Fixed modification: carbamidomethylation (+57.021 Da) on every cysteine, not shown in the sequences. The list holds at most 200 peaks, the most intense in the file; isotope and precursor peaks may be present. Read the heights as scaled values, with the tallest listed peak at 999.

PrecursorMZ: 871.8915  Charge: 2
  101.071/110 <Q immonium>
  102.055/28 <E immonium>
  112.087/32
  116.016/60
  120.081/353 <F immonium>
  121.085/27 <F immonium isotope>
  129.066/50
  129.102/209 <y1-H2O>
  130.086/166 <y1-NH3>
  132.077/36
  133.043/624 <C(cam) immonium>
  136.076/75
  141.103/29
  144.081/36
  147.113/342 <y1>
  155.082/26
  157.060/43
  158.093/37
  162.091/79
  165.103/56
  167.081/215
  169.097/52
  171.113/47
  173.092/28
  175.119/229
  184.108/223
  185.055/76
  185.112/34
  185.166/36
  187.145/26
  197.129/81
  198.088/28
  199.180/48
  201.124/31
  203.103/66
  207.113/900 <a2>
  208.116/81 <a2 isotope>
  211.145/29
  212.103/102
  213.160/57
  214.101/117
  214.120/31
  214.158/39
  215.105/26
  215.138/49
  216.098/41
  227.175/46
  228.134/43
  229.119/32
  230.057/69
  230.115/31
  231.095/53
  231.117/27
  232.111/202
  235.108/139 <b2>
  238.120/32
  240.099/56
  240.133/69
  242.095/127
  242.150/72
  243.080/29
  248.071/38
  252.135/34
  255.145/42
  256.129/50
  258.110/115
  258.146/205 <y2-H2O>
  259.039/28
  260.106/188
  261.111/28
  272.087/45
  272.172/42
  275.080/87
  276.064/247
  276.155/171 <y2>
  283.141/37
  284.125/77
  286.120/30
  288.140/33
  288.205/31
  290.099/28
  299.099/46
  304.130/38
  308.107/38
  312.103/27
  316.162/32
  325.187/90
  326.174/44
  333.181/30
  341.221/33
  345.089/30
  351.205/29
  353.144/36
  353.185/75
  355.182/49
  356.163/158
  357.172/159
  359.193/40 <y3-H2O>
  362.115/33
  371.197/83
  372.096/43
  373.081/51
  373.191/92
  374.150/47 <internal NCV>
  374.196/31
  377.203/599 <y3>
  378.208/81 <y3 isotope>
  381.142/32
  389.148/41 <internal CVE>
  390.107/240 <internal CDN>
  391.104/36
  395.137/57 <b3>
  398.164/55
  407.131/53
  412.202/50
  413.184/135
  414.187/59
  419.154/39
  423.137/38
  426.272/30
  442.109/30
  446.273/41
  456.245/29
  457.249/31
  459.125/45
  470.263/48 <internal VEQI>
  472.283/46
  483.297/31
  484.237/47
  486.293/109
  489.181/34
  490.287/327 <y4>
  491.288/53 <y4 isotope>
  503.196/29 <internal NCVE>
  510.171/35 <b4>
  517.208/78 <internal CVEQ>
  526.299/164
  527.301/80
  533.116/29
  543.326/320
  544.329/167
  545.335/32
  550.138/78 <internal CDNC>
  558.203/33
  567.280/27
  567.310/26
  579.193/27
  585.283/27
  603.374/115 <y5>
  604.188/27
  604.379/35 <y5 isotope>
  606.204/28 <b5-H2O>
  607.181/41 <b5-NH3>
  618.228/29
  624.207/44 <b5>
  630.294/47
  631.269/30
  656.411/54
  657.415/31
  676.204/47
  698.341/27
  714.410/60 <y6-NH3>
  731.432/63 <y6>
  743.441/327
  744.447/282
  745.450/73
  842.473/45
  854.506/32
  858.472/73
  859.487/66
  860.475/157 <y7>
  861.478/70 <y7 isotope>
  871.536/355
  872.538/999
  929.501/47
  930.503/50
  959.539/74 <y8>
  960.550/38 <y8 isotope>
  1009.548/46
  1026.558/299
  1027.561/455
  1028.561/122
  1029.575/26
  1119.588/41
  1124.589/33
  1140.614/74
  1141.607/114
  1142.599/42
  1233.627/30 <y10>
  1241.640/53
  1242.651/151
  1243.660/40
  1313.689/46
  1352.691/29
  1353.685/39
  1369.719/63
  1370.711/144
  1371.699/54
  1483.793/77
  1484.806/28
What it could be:
1. SFCDNCVEQIITEK (confidence 0.99)
Calculated mass: 1741.7651 Da | Order not fixed by the main ion series: S1-F2
Probably mixed in: QMLGATNPADSLPGTIR (2+), giving y1 175.12, b2 260.11, y2 288.21, b3 373.19, y4 446.27, y5 543.33, y6 656.41, y7 743.44, y8 858.47, y9 929.50, y10 1026.56

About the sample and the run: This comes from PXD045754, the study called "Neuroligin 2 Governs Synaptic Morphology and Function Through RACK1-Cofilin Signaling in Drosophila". Sample source (organism): Drosophila melanogaster. Conditions of this sample: extract: affinity pull-down. Peptides were produced with trypsin as the protease. Fragmentation by HCD; spectra measured on Q Exactive.